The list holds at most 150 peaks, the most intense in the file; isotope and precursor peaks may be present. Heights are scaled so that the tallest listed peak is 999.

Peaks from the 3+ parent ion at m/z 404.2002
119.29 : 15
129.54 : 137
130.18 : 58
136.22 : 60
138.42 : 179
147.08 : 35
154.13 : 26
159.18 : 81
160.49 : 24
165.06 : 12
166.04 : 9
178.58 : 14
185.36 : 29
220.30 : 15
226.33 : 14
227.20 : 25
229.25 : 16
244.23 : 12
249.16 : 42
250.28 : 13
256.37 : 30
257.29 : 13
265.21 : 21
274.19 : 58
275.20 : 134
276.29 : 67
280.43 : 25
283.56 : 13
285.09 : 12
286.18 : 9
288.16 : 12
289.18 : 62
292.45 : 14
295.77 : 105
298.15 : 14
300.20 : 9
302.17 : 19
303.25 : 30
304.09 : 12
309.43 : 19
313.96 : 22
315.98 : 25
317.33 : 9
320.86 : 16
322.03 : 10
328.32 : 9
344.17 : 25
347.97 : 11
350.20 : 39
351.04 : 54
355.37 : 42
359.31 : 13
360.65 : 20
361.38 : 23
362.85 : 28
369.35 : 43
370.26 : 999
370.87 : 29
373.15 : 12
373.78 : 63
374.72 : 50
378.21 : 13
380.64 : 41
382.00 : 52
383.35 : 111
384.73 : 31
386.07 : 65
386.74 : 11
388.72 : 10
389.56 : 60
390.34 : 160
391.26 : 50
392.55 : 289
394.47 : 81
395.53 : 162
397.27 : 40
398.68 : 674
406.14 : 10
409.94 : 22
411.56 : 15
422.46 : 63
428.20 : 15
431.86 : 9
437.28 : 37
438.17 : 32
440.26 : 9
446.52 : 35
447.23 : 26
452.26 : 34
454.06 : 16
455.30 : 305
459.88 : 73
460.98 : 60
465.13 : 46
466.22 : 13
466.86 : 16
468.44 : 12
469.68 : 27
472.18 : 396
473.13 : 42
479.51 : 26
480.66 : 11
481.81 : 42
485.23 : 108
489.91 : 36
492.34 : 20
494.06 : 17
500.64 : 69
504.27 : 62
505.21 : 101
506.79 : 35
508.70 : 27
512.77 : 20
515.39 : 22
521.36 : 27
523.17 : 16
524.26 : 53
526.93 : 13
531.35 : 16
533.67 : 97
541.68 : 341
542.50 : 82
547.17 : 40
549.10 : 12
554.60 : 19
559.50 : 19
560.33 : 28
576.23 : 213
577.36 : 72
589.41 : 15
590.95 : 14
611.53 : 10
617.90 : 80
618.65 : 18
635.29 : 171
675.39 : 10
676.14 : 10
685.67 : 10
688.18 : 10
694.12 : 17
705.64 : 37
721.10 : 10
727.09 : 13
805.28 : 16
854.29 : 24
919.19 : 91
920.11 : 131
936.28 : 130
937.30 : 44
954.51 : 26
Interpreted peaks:
- 138.42: y2(2+)
- 147.08: y1
- 159.18: Imm-W
- 275.20: y2
- 370.26: y5(2+)
- 390.34: y3
- 391.26: y3 isotope
- 472.18: b4
- 473.13: b4 isotope
- 541.68: y8(2+)
- 576.23: y4
- 577.36: y4 isotope
- 635.29: b5
- 854.29: y6
- 936.28: b7
- 937.30: b7 isotope
Likeliest peptide: KNNDYWDKK
Posterior probability: 99%
Molecular formula: C54H79N15O17
Monoisotopic mass: 1209.5778 Da
Mass error: +0.8 ppm

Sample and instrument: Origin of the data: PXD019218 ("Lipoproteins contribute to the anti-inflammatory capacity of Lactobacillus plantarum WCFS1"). Organism(s): Lactiplantibacillus plantarum WCFS1. The protease used was trypsin. The mass spectrometer used was LTQ Orbitrap, with CID as the fragmentation method. Fragment masses are of low resolution, good to about 0.5 m/z.